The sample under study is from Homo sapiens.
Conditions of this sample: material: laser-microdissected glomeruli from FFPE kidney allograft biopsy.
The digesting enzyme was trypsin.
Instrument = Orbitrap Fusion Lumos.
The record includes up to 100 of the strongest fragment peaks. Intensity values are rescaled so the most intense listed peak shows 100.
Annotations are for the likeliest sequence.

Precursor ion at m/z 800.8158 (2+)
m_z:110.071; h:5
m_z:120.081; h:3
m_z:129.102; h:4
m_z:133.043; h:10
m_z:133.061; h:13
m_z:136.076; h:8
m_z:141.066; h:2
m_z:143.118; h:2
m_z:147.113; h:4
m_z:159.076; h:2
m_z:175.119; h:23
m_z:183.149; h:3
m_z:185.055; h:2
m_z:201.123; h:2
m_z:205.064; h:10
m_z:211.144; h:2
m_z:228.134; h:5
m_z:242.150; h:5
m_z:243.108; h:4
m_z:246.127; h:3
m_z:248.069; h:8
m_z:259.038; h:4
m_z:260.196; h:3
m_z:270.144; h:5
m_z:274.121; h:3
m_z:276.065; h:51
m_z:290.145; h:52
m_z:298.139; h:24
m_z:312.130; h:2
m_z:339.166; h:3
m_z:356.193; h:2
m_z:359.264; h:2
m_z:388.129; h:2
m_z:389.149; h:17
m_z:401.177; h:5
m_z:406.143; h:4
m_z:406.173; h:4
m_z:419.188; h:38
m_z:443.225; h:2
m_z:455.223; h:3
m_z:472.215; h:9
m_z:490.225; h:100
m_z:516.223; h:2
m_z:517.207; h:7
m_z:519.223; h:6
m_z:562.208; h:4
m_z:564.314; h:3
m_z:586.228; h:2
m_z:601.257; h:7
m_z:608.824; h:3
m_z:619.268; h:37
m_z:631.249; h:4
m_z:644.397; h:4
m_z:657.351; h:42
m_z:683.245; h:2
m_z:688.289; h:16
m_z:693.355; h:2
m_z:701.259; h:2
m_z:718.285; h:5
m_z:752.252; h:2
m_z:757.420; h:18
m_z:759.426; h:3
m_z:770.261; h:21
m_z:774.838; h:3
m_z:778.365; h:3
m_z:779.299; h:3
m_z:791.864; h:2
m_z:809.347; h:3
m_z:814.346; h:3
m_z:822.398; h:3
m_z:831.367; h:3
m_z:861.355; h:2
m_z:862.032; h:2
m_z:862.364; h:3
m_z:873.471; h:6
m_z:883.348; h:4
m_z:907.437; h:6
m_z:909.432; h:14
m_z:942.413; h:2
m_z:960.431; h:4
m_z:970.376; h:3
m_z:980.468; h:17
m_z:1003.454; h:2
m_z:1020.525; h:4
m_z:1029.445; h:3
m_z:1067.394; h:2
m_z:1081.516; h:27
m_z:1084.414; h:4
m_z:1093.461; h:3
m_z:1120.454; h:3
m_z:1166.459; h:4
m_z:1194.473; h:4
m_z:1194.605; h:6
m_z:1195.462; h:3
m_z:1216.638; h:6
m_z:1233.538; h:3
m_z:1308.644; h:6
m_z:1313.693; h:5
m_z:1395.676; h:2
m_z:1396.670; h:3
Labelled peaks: 175.119 y1, 290.145 y2, 419.188 y3, 490.225 y4, 619.268 y5, 770.261 y6, 883.348 y7, 970.376 y8, 1084.414 y9, 276.065 b2, 389.149 b3, 517.207 b4, 631.249 b5, 718.285 b6, 831.367 b7, 401.177 y3-H2O, 472.215 y4-H2O, 601.257 y5-H2O, 752.252 y6-H2O, 1067.394 y9-NH3, 1194.473 y10-H2O, 1195.462 y10-NH3, 701.259 b6-NH3, 814.346 b7-NH3, 248.069 a2, 201.123 internal-SL, 242.150 internal-LQ, 243.108 internal-QN, 246.127 internal-C[Carbamidomethyl]L-CO, 274.121 internal-C[Carbamidomethyl]L, 356.193 internal-LQN, 443.225 internal-LQNS, 516.223 internal-C[Carbamidomethyl]LQN, 133.043 imm C(cam)
Peptide call: DC[Carbamidomethyl]LQNSLC[Trioxidation]EAEDR (0.90)
Mods: carbamidomethylation on C2 and trioxidation on C8
Monoisotopic mass: 1599.6141 Da
Measured neutral mass: 1599.617 Da
Residues whose order the peaks leave open: D1-C2